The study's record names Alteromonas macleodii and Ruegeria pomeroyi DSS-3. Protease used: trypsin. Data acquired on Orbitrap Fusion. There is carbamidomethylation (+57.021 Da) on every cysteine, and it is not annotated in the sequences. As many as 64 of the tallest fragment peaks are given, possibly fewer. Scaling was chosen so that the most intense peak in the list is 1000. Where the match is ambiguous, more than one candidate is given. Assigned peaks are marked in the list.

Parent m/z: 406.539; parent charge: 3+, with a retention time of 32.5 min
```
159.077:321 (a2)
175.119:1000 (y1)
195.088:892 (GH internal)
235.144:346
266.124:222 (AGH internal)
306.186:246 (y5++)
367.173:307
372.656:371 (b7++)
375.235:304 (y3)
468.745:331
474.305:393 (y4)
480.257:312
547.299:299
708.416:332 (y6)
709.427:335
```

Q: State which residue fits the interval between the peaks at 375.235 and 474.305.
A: Gap 99.070: valine (V), residue mass 99.068.

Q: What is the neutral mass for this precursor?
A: Evaluating 3 × (m/z − 1.00728) gives 1216.595 Da.

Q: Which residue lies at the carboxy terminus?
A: Arginine (R).

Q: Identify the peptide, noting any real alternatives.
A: DAGHEPHVVTR - 99%

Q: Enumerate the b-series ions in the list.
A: b7.

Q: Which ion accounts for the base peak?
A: It is y1 at m/z 175.119: the last residue (R), charge 1+.

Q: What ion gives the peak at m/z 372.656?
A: What appears at m/z 372.656 is b7++, namely the first 7 residues (DAGHEPH), charge 2+.